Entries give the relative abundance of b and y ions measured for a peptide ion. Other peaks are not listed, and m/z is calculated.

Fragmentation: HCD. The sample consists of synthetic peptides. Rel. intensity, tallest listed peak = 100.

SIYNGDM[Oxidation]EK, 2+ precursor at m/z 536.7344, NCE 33
147.113	18 "y1"
201.123	54 "b2"
276.155	8 "y2"
364.187	3 "b3"
423.191	27 "y3"
436.676	3 "y7^2+"
538.218	10 "y4"
595.239	61 "y5"
709.282	63 "y6"
872.345	100 "y7"

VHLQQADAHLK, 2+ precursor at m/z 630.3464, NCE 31
147.113	7 "y1"
237.135	100 "b2"
260.197	11 "y2"
350.219	41 "b3"
397.256	12 "y3"
468.293	18 "y4"
478.277	8 "b4"
500.752	23 "b9^2+"
557.294	8 "b10^2+"
580.812	71 "y10^2+"
654.357	13 "y6"
782.416	16 "y7"
792.400	12 "b7"
863.437	16 "b8"
910.474	30 "y8"
1000.496	8 "b9"
1023.558	93 "y9"

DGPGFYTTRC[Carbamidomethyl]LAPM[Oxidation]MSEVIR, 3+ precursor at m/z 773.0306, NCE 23
175.119	3 "y1"
327.130	5 "b4"
474.198	20 "b5"
489.741	100 "y8^2+"
525.260	14 "y9^2+"
578.248	4 "b10^2+"
603.346	4 "y5"
634.790	13 "b11^2+"
637.262	4 "b6"
670.309	50 "b12^2+"
734.387	5 "y6"
790.391	5 "y13^2+"
840.915	30 "y14^2+"
881.422	4 "y7"
922.447	58 "y15^2+"
978.475	72 "y8"
995.981	16 "y16^2+"
1024.492	9 "y17^2+"
1049.512	11 "y9"
1268.573	4 "b11"
1339.610	24 "b12"

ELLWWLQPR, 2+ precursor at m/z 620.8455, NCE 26
243.134	26 "b2"
272.172	34 "y2"
356.218	21 "b3"
400.230	24 "y3"
443.240	13 "y6^2+"
499.782	6 "y7^2+"
513.314	47 "y4"
542.297	13 "b4"
699.394	100 "y5"
728.377	5 "b5"
885.473	68 "y6"
998.557	33 "y7"

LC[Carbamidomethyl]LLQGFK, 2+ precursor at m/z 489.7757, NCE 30
147.113	10 "y1"
274.122	50 "b2"
294.181	5 "y2"
351.203	22 "y3"
387.206	12 "b3"
433.234	11 "y7^2+"
479.261	18 "y4"
500.290	2 "b4"
592.345	41 "y5"
705.429	100 "y6"
865.460	57 "y7"

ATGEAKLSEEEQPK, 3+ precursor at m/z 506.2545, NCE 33
147.113	9 "y1"
173.092	31 "b2"
244.166	39 "y2"
372.224	4 "y3"
480.238	4 "y8^2+"
501.267	10 "y4"
544.285	14 "y9^2+"
573.270	3 "b11^2+"
579.804	32 "y10^2+"
630.309	13 "y5"
644.325	7 "y11^2+"
672.836	100 "y12^2+"
723.360	31 "y13^2+"
759.352	7 "y6"
846.384	33 "y7"
959.468	30 "y8"
1087.563	5 "y9"

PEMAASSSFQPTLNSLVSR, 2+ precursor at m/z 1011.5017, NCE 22
175.119	5 "y1"
227.103	12 "b2"
262.151	18 "y2"
358.143	15 "b3"
361.219	8 "y3"
429.180	15 "b4"
474.303	4 "y4"
500.217	23 "b5"
561.336	8 "y5"
587.249	13 "b6"
674.281	8 "b7"
675.378	13 "y6"
761.313	8 "b8"
788.462	4 "y7"
797.415	1 "y15^2+"
832.934	1 "y16^2+"
889.510	3 "y8"
898.454	5 "y17^2+"
908.382	8 "b9"
986.563	100 "y9"
1036.440	42 "b10"
1114.621	23 "y10"
1234.541	2 "b12"
1261.690	16 "y11"
1347.625	3 "b13"
1348.722	14 "y12"
1435.754	12 "y13"
1461.668	1 "b14"
1522.786	15 "y14"
1593.823	8 "y15"
1661.784	1 "b16"
1664.860	3 "y16"
1760.852	2 "b17"
1795.901	1 "y17"